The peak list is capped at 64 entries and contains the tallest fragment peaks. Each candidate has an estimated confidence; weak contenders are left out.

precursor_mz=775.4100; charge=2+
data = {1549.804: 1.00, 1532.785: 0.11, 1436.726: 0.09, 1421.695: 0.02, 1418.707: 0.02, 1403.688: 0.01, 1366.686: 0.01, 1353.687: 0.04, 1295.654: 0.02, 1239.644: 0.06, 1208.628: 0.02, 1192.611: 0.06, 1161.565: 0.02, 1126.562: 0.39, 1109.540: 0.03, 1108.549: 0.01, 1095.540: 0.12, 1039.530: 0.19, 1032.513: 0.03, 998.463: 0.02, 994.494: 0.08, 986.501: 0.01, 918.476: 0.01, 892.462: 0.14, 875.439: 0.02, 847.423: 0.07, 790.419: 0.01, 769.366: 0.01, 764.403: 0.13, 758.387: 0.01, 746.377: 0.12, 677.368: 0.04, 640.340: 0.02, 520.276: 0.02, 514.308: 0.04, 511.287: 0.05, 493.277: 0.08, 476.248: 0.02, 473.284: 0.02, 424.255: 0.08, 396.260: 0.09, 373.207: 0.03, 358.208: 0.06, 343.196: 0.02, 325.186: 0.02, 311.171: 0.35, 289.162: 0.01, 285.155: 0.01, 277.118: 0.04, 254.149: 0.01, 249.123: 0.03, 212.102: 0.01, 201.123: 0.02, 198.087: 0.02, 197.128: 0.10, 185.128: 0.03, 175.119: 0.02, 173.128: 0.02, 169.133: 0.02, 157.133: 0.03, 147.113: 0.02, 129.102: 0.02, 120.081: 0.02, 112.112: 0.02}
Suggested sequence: [Delta:H(2)C(2)]-IGNLSFQSYRPNK [more likely than not, 70%]
Measured neutral mass: 1548.805 Da
Labelled peaks:
112.112	a1
120.081	immonium F
129.102	y1-H2O
147.113	y1
169.133	a2
173.128	int(LS-CO)
197.128	b2
201.123	int(LS)
212.102	int(PN)
285.155	int(GNL)
311.171	b3
358.208	y3
396.260	a4
424.255	b4
476.248	int(LSFQ)
493.277	b5-H2O
511.287	b5
514.308	y4
640.340	b6-H2O
677.368	y5
764.403	y6
875.439	y7-NH3
892.462	y7
1039.530	y8
1108.549	y9-H2O
1109.540	y9-NH3
1126.562	y9
1192.611	b10
1239.644	y10
1353.687	y11
1549.804	p

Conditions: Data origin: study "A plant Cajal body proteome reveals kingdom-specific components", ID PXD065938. Derived from Nicotiana benthamiana. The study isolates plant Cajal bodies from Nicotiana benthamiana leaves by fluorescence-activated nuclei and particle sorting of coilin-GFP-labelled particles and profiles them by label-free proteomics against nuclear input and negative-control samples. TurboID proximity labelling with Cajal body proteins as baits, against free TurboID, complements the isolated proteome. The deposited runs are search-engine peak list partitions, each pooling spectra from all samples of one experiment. Sample details: material: leaf nuclear fractions and isolated Cajal bodies; extract: fluorescence-activated sorted nuclei and particles, crosslink reversed; method: label-free, Orbitrap Exploris 480, top20 HCD; pooled peak list. The sample was digested using trypsin. Where isotope peaks gave a fragment's charge, it was converted to its singly charged m/z.